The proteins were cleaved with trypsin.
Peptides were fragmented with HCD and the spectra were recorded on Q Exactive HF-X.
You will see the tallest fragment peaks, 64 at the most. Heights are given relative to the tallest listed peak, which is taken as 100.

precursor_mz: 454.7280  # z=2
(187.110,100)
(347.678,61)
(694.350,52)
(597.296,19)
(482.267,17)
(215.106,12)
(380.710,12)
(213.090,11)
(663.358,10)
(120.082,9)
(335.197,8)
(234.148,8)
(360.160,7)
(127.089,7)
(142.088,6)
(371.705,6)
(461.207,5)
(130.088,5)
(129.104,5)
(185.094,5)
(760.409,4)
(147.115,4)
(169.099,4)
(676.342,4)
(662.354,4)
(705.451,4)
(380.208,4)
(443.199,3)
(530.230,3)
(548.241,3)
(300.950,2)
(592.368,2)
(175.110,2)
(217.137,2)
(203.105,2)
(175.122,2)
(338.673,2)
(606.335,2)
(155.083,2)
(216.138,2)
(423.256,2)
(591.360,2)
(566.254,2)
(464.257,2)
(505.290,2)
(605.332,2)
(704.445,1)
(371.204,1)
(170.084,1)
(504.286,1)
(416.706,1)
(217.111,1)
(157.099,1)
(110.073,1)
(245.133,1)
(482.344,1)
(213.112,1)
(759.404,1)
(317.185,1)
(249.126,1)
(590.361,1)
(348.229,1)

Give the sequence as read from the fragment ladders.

Neutral precursor mass: 907.441 Da, from m/z 454.7280 at charge 2+.

y series, C-terminal end first, starting from the mass of water plus a proton (19.018):
y1 147.115: +128.097 = K
y2 234.148: +87.033 = S
y3 335.197: +101.049 = T
y4 482.267: +147.070 = F
y5 597.296: +115.029 = D
y6 694.350: +97.054 = P
From the last y ion to the intact peptide (MH+): 214.10 = a gap that fits D + V (order open)

These singly charged ions give only part of the sequence: <214.10>PDFTSK.

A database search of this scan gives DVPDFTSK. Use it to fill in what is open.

DV accounts for the 214.10 gap (calc. 214.095).
Total: 907.429 Da calculated, 907.441 Da from the precursor.

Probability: 99%
Interpreted peaks: 187.110 a2+ | 347.678 y6++ | 694.350 y6+ | 597.296 y5+ | 482.267 y4+ | 215.106 b2+ | 213.090 int. PD | 120.082 Imm-F | 335.197 y3+ | 234.148 y2+ | 360.160 int. PDF | 461.207 int. PDFT | 130.088 y1-NH3+ | 129.104 y1-H2O+ | 185.094 int. PD-CO | 147.115 y1+ | 676.342 y6-H2O+ | 548.241 int. PDFTS | 338.673 y6-H2O++ | 216.138 y2-H2O+ | 464.257 y4-H2O+ | 317.185 y3-H2O+ | 249.126 int. FT
Likely interfering peptide: FPGTTLDR, charge 2, m/z 453.74; its peaks: 175.122 y1+ | 245.133 b2+ | 504.286 y4+ | 605.332 y5+ | 662.354 y6+ | 759.404 y7+